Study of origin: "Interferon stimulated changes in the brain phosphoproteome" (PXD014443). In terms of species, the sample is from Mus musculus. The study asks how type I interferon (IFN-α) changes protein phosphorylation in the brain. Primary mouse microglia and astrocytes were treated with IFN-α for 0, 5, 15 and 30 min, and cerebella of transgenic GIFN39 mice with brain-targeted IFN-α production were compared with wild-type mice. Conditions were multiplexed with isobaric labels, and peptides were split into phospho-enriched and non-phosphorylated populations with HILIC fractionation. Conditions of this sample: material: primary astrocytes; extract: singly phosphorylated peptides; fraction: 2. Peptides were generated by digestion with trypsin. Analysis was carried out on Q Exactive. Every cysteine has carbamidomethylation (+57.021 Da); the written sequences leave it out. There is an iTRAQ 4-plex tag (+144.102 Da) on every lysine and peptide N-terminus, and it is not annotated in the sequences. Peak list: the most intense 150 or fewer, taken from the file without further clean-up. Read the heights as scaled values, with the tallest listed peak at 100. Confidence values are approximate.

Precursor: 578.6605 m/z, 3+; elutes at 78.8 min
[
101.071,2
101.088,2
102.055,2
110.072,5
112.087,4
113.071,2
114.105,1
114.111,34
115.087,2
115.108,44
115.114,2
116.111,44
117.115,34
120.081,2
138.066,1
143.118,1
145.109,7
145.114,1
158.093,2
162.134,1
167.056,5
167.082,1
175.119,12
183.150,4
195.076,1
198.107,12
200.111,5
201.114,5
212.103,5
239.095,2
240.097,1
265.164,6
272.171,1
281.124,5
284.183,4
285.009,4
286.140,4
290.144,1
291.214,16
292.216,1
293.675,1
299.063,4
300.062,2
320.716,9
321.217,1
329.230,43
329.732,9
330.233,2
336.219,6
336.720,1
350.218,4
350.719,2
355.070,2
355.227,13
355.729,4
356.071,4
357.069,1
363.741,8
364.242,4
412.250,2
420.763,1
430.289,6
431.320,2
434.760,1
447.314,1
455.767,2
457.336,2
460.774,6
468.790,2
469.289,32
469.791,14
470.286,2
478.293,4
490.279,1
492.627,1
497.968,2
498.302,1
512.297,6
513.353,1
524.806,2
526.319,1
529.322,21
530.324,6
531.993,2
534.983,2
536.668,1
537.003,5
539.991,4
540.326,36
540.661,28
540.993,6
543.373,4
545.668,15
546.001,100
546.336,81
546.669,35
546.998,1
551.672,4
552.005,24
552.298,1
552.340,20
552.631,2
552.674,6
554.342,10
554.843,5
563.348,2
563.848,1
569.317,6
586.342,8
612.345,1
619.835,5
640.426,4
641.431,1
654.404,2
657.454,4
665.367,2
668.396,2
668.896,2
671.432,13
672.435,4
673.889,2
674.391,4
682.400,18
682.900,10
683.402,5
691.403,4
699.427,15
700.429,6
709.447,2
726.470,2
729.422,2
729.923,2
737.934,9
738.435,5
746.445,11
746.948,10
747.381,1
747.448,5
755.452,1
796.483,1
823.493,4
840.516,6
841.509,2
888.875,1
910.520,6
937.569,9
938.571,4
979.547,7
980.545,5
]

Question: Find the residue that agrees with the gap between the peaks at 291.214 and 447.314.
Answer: Spacing 156.100 -> arginine (R), residue mass 156.101.

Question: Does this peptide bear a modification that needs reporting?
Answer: Yes. To be listed: phosphorylation on S8.

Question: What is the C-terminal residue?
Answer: K = lysine.

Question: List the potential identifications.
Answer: RLDGLPNS[+79.9663]PIRK, 0.99

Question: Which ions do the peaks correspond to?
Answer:
291.214 → y1
447.314 → y2
657.454 → y4
329.230 → y4^2+
529.322 → b3
265.164 → b3^2+
586.342 → b4
293.675 → b4^2+
699.427 → b5
350.218 → b5^2+
796.483 → b6
910.520 → b7
455.767 → b7^2+
430.289 → y2-NH3
543.373 → y3-NH3
640.426 → y4-NH3
320.716 → y4-NH3^2+
726.470 → y5-H3PO4
363.741 → y5-H3PO4^2+
840.516 → y6-H3PO4
420.763 → y6-H3PO4^2+
937.569 → y7-H3PO4
469.289 → y7-H3PO4^2+
554.342 → y9-H3PO4^2+
668.396 → y11-H3PO4^2+
512.297 → b3-NH3
569.317 → b4-NH3
682.400 → b5-NH3
979.547 → b8-H3PO4
490.279 → b8-H3PO4^2+
671.432 → a5
546.001 → precursor-H3PO4^3+
212.103 → int PN
286.140 → int LDG
112.087 → imm R-NH3
145.109 → intact tag
114.105 → reporter ion
114.111 → reporter ion
115.108 → reporter ion
115.114 → reporter ion
116.111 → reporter ion
117.115 → reporter ion
292.216 → y1 isotope
321.217 → y4-NH3^2+ isotope
329.732 → y4^2+ isotope
330.233 → y4^2+ 2nd isotope
350.719 → b5^2+ isotope
364.242 → y5-H3PO4^2+ isotope
469.791 → y7-H3PO4^2+ isotope
530.324 → b3 isotope
546.336 → precursor-H3PO4^3+ isotope
546.669 → precursor-H3PO4^3+ 2nd isotope
554.843 → y9-H3PO4^2+ isotope
641.431 → y4-NH3 isotope
668.896 → y11-H3PO4^2+ isotope
672.435 → a5 isotope
683.402 → b5-NH3 isotope
700.429 → b5 isotope
938.571 → y7-H3PO4 isotope
980.545 → b8-H3PO4 isotope

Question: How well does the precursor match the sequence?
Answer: A theoretical m/z of 578.6604 puts the error at +0.2 ppm.

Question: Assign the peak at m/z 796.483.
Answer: The signal at m/z 796.483 corresponds to b6, namely the first 6 residues (RLDGLP), charge 1+.